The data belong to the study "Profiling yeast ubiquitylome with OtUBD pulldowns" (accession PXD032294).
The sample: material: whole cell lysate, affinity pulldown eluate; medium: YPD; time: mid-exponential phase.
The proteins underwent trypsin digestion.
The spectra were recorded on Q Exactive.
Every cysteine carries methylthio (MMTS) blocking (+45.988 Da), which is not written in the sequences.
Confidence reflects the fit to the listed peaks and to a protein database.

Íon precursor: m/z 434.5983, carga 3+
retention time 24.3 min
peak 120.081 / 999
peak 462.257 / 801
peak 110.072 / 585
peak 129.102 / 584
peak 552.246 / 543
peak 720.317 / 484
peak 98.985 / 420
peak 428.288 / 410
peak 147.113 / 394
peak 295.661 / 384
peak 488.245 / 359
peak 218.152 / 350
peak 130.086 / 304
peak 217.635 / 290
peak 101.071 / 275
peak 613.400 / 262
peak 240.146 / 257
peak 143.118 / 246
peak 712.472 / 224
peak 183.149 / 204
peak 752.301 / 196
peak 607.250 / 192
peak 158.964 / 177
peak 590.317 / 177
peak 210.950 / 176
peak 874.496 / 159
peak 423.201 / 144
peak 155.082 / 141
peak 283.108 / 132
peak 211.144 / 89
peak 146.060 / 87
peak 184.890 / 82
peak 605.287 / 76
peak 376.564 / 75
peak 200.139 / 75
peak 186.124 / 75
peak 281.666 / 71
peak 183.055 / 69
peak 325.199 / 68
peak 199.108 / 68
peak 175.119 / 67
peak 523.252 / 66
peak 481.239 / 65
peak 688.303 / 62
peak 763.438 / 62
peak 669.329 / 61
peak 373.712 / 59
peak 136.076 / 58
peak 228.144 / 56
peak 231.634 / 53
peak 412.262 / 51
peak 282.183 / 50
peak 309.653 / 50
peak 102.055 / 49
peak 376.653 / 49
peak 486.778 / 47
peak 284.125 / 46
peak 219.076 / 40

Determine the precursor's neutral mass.
The m/z less the proton mass (1.00728), all multiplied by 3, is 1300.773 Da.

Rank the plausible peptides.
  RAPHQVGKPIAK 99%

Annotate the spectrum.
m/z 462.257: b4
m/z 110.072: imm H
m/z 129.102: y1-H2O
m/z 428.288: y4
m/z 147.113: y1
m/z 295.661: b5++
m/z 218.152: y2
m/z 130.086: y1-NH3
m/z 101.071: imm Q
m/z 613.400: y6
m/z 712.472: y7
m/z 590.317: b5
m/z 874.496: b8
m/z 200.139: y2-H2O
m/z 325.199: b3
m/z 373.712: b7++
m/z 228.144: b2
m/z 231.634: b4++
m/z 412.262: y8-NH3++
m/z 282.183: int. PIA

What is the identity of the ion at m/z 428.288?
What appears at m/z 428.288 is y4, namely the last 4 residues (PIAK), charge 1+.